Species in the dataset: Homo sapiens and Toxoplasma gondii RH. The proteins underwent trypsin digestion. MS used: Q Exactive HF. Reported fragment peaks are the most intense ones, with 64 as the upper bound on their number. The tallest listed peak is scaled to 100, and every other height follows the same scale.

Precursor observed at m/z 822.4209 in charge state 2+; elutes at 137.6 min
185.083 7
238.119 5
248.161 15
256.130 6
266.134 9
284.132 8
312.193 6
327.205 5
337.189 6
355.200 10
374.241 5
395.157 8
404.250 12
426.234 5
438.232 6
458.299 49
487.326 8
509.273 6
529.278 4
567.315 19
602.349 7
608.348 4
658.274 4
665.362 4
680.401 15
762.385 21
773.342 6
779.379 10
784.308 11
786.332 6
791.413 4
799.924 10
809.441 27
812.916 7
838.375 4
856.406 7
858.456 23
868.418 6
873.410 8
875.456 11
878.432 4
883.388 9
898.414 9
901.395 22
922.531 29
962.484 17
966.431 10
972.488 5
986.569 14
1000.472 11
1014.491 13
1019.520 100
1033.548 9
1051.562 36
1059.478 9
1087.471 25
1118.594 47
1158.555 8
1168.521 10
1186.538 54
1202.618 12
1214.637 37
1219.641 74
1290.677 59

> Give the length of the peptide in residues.
15 residues.

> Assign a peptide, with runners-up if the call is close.
GGAEDDLKDWVPITK
Reliability: 99%

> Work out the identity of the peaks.
y2 at 248.161 | int(PIT) at 312.193 | y4 at 458.299 | int(KDWV) at 529.278 | b7 at 658.274 | y11 2+ at 665.362 | b9-H2O at 883.388 | b9 at 901.395 | y8 at 986.569 | a10 at 1059.478 | b10 at 1087.471 | b11-H2O at 1168.521 | b11 at 1186.538
Likely co-fragmented peptide: APSVATVGSIC[+57.0215]DLNLK/2 at m/z 822.94, with b3 at 256.130 | b4 at 355.200 | y3 at 374.241 | b5 at 426.234 | y4 at 487.326 | y5 at 602.349 | y6 at 762.385 | y9 at 1019.520 | y10 at 1118.594 | b12 at 1158.555 | y11 at 1219.641 | y12 at 1290.677